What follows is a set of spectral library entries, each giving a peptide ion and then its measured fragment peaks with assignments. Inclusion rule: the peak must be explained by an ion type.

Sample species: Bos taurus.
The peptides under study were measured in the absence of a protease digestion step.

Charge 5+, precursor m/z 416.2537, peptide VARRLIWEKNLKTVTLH
110.071;31.3 [imm H]
156.076;100.0 [y1+]
159.091;13.0 [imm W]
269.160;20.5 [y2+]
370.207;35.8 [y3+]
469.275;19.1 [y4+]
570.321;17.1 [y5+]
624.868;8.1 [b10-H2O++]
681.485;13.9 [a6+]
692.456;11.9 [b6-NH3+]
698.419;9.5 [y6+]
709.479;15.3 [b6+]
867.563;62.2 [a7+]
895.557;35.2 [b7+]
996.606;53.1 [a8+]
1024.609;64.2 [b8+]
1152.696;59.9 [b9+]
1238.743;8.2 [a10+]
1249.721;62.1 [b10-NH3+]
1266.739;86.0 [b10+]
1351.827;87.8 [a11+]
1379.824;25.2 [b11+]
1490.892;13.0 [b12-NH3+]
1507.912;64.8 [b12+]
1590.949;21.8 [b13-H2O+]
1608.964;42.9 [b13+]
Match confidence: near certain

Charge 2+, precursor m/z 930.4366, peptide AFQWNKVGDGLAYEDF
101.071;21.5 [imm Q]
120.080;41.5 [imm F]
136.075;43.1 [imm Y]
166.086;27.9 [y1+]
191.117;22.2 [a2+]
219.112;17.9 [b2+]
235.107;19.5 [int(AY)]
245.075;11.9 [int(ED)]
265.117;11.8 [int(YE-CO)]
281.112;22.7 [y2+]
293.111;25.6 [int(YE)]
347.169;41.1 [b3+]
408.138;20.7 [int(YED)]
410.154;13.1 [y3+]
533.247;16.3 [b4+]
573.219;13.1 [y4+]
874.452;54.9 [b7+]
1046.489;18.6 [b9+]
1103.529;30.3 [b10+]
1216.593;31.0 [b11+]
1270.630;15.3 [b12-NH3+]
1287.641;100.0 [b12+]
1327.613;27.8 [y12+]
1450.692;26.3 [b13+]
1513.690;53.9 [y13+]
Match confidence: near certain

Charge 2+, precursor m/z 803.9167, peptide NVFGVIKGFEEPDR
186.123;2.3 [a2+]
214.118;2.1 [b2+]
387.197;1.3 [y3+]
418.207;2.1 [b4+]
517.276;2.2 [b5+]
849.371;7.2 [y7+]
977.466;5.8 [y8+]
1090.548;6.4 [y9+]
1189.623;1.1 [y10+]
1246.637;6.8 [y11+]
1393.706;15.3 [y12+]
1432.711;1.1 [b13+]
1492.778;1.2 [y13+]
1606.817;100.0 [precursor+]
Match confidence: near certain

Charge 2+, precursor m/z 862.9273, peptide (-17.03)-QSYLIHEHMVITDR
175.119;1.6 [y1+]
447.222;1.3 [a4+]
475.217;3.0 [b4+]
504.276;1.1 [y4+]
725.359;2.1 [b6+]
734.384;1.7 [y6+]
853.915;1.2 [precursor-H2O++]
871.442;4.7 [y7+]
991.457;1.2 [b8+]
1000.484;5.7 [y8+]
1122.497;1.0 [b9+]
1137.542;15.9 [y9+]
1221.569;1.4 [b10+]
1250.630;4.3 [y10+]
1363.709;1.2 [y11+]
1550.729;1.8 [b13+]
1724.834;100.0 [precursor+]
Match confidence: near certain

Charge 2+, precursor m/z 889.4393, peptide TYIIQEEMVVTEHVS
237.123;47.3 [a2+]
242.149;6.0 [int(IQ)]
265.117;100.0 [b2+]
342.177;15.2 [y3+]
378.201;80.3 [b3+]
387.149;6.3 [int(QEE)]
467.224;9.5 [int(VTEH)]
491.284;14.6 [b4+]
572.267;32.9 [y5+]
619.342;6.6 [b5+]
671.335;31.2 [y6+]
748.383;7.2 [b6+]
770.403;18.6 [y7+]
901.442;20.7 [y8+]
1030.485;33.1 [y9+]
1107.535;8.4 [b9+]
1159.526;77.1 [y10+]
1269.573;19.9 [y11-H2O+]
1270.561;42.1 [y11-NH3+]
1287.583;85.2 [y11+]
1400.668;84.9 [y12+]
1513.748;21.3 [y13+]
Match confidence: near certain

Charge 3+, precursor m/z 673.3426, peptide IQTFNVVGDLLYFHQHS
110.071;15.0 [imm H]
120.080;19.5 [imm F]
136.075;10.4 [imm Y]
186.123;15.1 [int(NV-CO)]
214.118;7.4 [int(NV)]
225.122;15.2 [b2-NH3+]
242.149;31.0 [b2+]
262.116;8.9 [int(FN)]
343.196;7.2 [b3+]
363.165;20.7 [int(TFN)]
462.233;16.3 [int(TFNV)]
508.225;23.3 [y4+]
608.787;12.9 [y10++]
655.291;18.6 [y5+]
703.369;8.3 [b6+]
818.350;44.1 [y6+]
931.438;34.6 [y7+]
944.457;15.6 [y16-NH3++]
1044.519;10.6 [y8+]
1159.544;7.8 [y9+]
1216.569;100.0 [y10+]
1315.633;99.9 [y11+]
1675.817;27.2 [y14+]
1776.864;32.0 [y15+]
Match confidence: near certain